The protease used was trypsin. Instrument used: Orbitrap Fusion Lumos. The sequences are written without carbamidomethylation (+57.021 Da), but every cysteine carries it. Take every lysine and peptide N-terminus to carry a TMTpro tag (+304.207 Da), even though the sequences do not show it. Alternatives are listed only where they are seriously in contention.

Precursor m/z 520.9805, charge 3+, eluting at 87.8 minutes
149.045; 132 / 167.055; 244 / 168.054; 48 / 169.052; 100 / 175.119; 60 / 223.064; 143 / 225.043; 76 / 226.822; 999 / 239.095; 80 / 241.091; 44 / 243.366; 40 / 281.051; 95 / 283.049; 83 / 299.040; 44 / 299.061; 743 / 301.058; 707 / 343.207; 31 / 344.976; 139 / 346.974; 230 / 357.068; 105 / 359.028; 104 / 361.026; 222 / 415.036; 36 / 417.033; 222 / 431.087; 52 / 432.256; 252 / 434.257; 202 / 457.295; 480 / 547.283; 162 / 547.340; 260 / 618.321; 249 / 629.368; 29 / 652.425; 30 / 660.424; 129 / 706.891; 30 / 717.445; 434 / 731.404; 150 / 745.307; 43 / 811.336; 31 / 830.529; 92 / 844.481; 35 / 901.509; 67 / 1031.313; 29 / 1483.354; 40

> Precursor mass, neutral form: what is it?
Subtract 1.00728 from the m/z and multiply the result by 3: 1559.920 Da.

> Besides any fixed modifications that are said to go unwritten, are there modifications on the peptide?
Modifications to report: none.

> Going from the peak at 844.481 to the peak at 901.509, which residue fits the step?
A difference of 57.028 is observed; it matches glycine (G), residue mass 57.021.

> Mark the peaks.
175.119 y1+, 432.256 y4+, 547.283 y5+, 618.321 y6+, 731.404 y7+, 844.481 y8+, 901.509 y9+, 434.257 b1+, 547.340 b2+, 660.424 b3+, 717.445 b4+, 830.529 b5+

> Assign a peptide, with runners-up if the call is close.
{"ELIGLLADSGIR": "99%"}

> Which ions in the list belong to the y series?
y1, y4, y5, y6, y7, y8 and y9.

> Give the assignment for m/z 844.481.
Identity of m/z 844.481: y8+ - the last 8 residues (LLADSGIR), charge 1+.

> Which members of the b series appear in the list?
b1, b2, b3, b4 and b5.

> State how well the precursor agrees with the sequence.
The mass error is -0.7 ppm, as the calculated m/z is 520.9809.